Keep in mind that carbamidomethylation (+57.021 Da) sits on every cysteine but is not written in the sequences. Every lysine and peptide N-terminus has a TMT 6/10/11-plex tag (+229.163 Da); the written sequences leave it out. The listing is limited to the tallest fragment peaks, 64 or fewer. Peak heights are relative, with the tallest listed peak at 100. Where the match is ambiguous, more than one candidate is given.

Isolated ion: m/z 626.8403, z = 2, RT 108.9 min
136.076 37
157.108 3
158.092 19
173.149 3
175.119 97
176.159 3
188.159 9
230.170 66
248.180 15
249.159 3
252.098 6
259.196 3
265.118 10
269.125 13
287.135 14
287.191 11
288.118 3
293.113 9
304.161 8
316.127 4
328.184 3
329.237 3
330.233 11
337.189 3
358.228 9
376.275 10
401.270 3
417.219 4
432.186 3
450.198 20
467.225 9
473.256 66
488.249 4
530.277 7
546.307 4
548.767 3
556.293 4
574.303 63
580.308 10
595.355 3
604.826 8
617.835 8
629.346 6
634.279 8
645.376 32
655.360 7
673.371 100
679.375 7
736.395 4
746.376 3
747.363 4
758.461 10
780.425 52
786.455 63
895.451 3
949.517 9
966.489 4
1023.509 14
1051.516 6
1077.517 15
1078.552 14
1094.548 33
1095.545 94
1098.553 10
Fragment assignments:
- 136.076: imm. Y
- 157.108: y1-H2O
- 158.092: y1-NH3
- 175.119: y1
- 230.170: intact tag
- 259.196: a1
- 265.118: int. YE-CO
- 287.135: y2-NH3
- 287.191: b1
- 288.118: int. ADT
- 293.113: int. YE
- 304.161: y2
- 330.233: a2
- 358.228: b2
- 450.198: y3-NH3
- 467.225: y3
- 473.256: b3
- 546.307: a4
- 556.293: b4-H2O
- 574.303: b4
- 580.308: y4
- 617.835: precursor-H2O++
- 645.376: a5
- 655.360: b5-H2O
- 673.371: b5
- 679.375: y5
- 758.461: a6
- 780.425: y6
- 786.455: b6
- 895.451: y7
- 949.517: b7
- 966.489: y8
- 1078.552: b8
Best match: GADTVIYER
Confidence: 99%
Close rivals: n/a
Molecular formula: C52[13C]4H90N13[15N]O18
Monoisotopic mass: 1251.6662 Da
Precursor error: -0.1 ppm
Matched intensity: 72%
Cleavages seen: 8 of 8
Protein: Phospholipid-transporting ATPase IC (ATP8B1, O43520)
Organism: Homo sapiens
Observed mass: 1251.666 Da
Stretches of unproven order: none

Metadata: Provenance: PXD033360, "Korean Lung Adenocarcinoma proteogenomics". In terms of species, the sample is from Homo sapiens. Protease for the digest: trypsin. Setup: Q Exactive, HCD.